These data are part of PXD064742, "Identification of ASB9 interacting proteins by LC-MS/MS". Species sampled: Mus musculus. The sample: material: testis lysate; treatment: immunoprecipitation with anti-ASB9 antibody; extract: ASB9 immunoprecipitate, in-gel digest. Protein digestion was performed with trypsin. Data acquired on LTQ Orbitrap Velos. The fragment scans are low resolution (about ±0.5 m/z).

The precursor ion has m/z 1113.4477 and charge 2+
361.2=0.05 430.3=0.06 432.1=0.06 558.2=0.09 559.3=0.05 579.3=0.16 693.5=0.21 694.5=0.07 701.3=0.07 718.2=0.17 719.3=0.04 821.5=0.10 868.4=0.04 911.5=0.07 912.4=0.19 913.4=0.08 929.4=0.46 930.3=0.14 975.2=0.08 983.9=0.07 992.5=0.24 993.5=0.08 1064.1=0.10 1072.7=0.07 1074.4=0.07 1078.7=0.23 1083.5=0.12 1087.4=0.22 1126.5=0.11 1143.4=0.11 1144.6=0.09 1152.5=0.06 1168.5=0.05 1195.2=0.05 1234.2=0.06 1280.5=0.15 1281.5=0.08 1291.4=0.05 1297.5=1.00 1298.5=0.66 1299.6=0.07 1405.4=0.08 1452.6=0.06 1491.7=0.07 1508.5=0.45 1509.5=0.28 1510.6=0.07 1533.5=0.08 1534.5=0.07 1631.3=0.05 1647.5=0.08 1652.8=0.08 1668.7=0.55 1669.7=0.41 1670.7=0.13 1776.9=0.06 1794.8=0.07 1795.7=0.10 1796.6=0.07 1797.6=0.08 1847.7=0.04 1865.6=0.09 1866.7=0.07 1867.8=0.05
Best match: AGDWQC[+57.0215]PNPGC[+47.9847]GNQNFAWR, probability 0.90
Monoisotopic mass: 2224.8803 Da | Precursor mass error: +0.2 ppm | Explained intensity: 77% | Bonds covered: 12 of 18 | Protein: RNA-binding protein EWS (Ewsr1, Q61545) | Position in protein: 518-536 | Residues whose order the peaks leave open: A1-W4, P7-N8, P9-G10, W18-R19
Fragment annotation: {"361.2": "y2", "432.1": "y3", "579.3": "y4", "693.5": "y5", "821.5": "y6", "992.5": "y8", "1143.4": "y9", "1297.5": "y11", "1508.5": "y13", "1668.7": "y14", "430.3": "b4", "558.2": "b5", "718.2": "b6", "929.4": "b8", "1083.5": "b10", "1291.4": "b12", "1405.4": "b13", "1533.5": "b14", "1647.5": "b15", "1794.8": "b16", "1865.6": "b17", "1126.5": "y9-NH3", "1280.5": "y11-NH3", "1491.7": "y13-NH3", "701.3": "b6-NH3", "912.4": "b8-NH3", "1847.7": "b17-H2O", "694.5": "y5 isotope", "719.3": "b6 isotope", "913.4": "b8-NH3 isotope", "930.3": "b8 isotope", "993.5": "y8 isotope", "1144.6": "y9 isotope", "1281.5": "y11-NH3 isotope", "1298.5": "y11 isotope", "1509.5": "y13 isotope", "1534.5": "b14 isotope", "1669.7": "y14 isotope", "1866.7": "b17 isotope"}